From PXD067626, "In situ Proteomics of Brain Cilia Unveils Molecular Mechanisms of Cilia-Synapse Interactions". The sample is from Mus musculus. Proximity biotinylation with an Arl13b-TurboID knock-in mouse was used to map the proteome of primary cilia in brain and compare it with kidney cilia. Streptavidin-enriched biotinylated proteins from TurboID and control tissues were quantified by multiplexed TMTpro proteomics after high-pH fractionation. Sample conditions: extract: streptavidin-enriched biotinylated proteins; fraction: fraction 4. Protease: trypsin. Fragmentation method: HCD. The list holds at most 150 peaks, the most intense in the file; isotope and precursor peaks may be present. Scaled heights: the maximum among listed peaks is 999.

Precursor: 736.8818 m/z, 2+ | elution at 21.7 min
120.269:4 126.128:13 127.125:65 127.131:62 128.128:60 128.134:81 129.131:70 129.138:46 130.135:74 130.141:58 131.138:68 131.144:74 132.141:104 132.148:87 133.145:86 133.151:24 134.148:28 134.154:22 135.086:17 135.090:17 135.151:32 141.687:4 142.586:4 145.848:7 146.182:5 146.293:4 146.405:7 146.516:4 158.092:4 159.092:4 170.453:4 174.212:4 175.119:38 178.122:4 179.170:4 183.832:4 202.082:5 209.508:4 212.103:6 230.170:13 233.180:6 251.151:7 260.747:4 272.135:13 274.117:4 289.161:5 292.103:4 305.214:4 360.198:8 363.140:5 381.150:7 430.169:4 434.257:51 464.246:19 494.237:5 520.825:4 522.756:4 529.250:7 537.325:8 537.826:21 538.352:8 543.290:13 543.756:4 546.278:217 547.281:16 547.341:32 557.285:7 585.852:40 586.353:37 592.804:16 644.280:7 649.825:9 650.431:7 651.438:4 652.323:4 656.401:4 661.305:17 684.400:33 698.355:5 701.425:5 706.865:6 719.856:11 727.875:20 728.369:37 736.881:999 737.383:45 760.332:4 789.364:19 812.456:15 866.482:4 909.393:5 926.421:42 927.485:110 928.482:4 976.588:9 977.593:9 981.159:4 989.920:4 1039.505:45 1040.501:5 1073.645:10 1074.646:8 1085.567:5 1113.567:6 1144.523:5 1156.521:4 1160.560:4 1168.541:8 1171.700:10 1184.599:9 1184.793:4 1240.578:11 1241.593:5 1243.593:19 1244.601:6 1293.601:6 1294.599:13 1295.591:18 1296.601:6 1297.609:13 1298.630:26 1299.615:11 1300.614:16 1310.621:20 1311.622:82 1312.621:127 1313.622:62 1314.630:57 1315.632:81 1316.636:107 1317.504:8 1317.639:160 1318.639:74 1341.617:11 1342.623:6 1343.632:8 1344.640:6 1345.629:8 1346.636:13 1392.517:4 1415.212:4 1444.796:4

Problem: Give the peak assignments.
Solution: 126.13 [tag reporter], 127.13 [tag reporter], 127.13 [tag reporter], 128.13 [tag reporter], 128.13 [tag reporter], 129.13 [tag reporter], 129.14 [tag reporter], 130.14 [tag reporter], 130.14 [tag reporter], 131.14 [tag reporter], 131.14 [tag reporter], 132.14 [tag reporter], 132.15 [tag reporter], 133.15 [tag reporter], 133.15 [tag reporter], 134.15 [tag reporter], 134.15 [tag reporter], 135.15 [tag reporter], 158.09 [y1-NH3+], 159.09 [W immonium], 175.12 [y1+], 251.15 [internal-IH], 272.14 [y2-NH3+], 289.16 [y2+], 305.21 [cleaved tag], 360.20 [y3+], 381.15 [internal-HQD], 430.17 [internal-QDW], 434.26 [b1+], 464.25 [b5++], 494.24 [internal-IHQD], 529.25 [y4-NH3+], 546.28 [y4+], 547.28 [y4+ isotope], 547.34 [b2+], 557.29 [b6++], 592.80 [b7++], 644.28 [y5-NH3+], 649.83 [b8++], 656.40 [a3+], 661.31 [y5+], 684.40 [b3+], 727.88 [prec-H2O++], 728.37 [prec-NH3++], 736.88 [prec++], 737.38 [prec++ isotope], 789.36 [y6+], 812.46 [b4+], 909.39 [y7-NH3+], 926.42 [y7+], 927.49 [b5+], 928.48 [b5+ isotope], 1039.51 [y8+], 1040.50 [y8+ isotope], 1085.57 [a6+], 1113.57 [b6+], 1184.60 [b7+]

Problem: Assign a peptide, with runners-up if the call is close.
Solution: [+304.2071]-EIHQDWANR
Probability: 0.99

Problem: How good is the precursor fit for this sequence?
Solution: The expected m/z is 736.8819, making the error -0.1 ppm.

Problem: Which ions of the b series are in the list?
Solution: b1, b2, b3, b4, b5, b6, b7 and b8.